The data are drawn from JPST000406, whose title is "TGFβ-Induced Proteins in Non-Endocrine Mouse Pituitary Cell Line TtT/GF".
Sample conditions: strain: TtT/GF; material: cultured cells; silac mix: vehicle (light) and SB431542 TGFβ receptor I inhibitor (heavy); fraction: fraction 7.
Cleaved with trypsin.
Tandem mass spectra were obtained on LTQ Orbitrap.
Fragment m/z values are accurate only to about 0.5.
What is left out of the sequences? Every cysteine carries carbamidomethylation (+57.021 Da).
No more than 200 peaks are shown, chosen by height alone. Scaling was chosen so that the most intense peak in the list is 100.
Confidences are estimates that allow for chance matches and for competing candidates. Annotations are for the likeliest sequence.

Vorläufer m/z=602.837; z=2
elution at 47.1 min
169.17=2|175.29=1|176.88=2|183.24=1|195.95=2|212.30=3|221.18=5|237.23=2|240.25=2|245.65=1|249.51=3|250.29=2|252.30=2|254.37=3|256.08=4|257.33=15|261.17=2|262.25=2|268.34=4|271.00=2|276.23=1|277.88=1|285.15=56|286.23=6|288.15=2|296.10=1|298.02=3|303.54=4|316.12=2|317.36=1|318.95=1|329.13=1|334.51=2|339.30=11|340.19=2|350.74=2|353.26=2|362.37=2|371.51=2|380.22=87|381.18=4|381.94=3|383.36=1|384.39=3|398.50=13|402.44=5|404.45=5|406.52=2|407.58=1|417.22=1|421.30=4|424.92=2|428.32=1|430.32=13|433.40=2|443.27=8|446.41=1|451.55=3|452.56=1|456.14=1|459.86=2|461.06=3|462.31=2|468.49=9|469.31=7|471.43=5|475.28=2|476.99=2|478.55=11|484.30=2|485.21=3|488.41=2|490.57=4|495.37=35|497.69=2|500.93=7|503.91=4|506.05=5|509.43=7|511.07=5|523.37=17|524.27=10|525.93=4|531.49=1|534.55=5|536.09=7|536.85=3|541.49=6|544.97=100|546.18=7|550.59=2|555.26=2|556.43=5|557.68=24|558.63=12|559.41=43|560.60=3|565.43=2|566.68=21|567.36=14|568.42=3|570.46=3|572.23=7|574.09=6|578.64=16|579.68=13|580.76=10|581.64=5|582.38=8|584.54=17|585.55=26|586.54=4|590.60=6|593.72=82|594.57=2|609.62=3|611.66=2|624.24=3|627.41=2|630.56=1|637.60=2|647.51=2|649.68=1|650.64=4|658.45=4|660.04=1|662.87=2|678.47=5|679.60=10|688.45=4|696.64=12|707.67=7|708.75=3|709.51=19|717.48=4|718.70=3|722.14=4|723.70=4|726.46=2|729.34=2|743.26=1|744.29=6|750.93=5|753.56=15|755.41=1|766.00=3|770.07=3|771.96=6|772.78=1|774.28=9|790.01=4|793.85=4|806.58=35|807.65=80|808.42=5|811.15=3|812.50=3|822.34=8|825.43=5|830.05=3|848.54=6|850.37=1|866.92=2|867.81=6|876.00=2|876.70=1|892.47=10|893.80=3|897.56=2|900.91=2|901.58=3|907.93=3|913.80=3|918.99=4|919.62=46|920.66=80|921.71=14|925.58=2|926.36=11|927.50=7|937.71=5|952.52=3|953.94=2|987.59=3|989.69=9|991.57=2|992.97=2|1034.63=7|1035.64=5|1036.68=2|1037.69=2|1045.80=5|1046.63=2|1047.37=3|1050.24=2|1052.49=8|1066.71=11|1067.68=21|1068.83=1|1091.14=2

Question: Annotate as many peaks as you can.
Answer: 252.30 y2 | 257.33 a2 | 285.15 b2 | 339.30 y3 | 380.22 b3-H2O | 381.18 b3-H2O isotope | 398.50 b3 | 495.37 b4 | 593.72 precursor-H2O²⁺ | 753.56 b6 | 807.65 y7 | 848.54 b7-H2O | 920.66 y8 | 921.71 y8 isotope | 1034.63 b9-H2O | 1035.64 b9-H2O isotope | 1052.49 b9 | 1067.68 y9 | 1068.83 y9 isotope

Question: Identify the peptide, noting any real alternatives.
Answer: HFLPEEISVK[Label:13C(6)]
Assignment confidence: 0.99
Competing matches: none found